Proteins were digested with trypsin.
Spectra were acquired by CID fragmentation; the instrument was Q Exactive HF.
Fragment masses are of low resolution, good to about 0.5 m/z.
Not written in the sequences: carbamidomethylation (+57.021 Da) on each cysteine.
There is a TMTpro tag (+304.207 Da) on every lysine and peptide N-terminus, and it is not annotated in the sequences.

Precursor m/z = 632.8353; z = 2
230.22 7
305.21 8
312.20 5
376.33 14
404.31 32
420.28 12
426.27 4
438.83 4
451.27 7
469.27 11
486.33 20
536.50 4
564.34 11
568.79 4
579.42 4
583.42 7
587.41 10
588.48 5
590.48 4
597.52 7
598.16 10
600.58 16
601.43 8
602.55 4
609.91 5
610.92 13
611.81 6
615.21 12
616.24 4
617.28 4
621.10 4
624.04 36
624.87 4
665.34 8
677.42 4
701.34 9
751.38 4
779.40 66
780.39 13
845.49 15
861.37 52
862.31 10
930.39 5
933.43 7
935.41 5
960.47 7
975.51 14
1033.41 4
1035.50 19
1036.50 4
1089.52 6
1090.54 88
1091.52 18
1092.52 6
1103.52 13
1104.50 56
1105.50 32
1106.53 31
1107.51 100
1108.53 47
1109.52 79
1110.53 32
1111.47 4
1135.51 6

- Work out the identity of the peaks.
  376.33 -> a1, 404.31 -> b1, 469.27 -> y4-NH3, 486.33 -> y4, 564.34 -> b2, 624.04 -> prec-H2O^2+, 665.34 -> b3, 701.34 -> y6, 751.38 -> a4, 779.40 -> b4, 780.39 -> b4 iso1, 861.37 -> y7, 862.31 -> y7 iso1, 975.51 -> b6, 1090.54 -> b7, 1091.52 -> b7 iso1

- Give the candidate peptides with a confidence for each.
  VCTNPVDR - 0.99

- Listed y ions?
  y4, y6 and y7.

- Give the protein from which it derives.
  General transcription factor 3C polypeptide 5 (GTF3C5, Q9Y5Q8), residues 241 to 248.

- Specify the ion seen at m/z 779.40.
  The ion at m/z 779.40 is b4, corresponding to the first 4 residues (VCTN), charge 1+.

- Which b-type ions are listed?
  b1, b2, b3, b4, b6 and b7.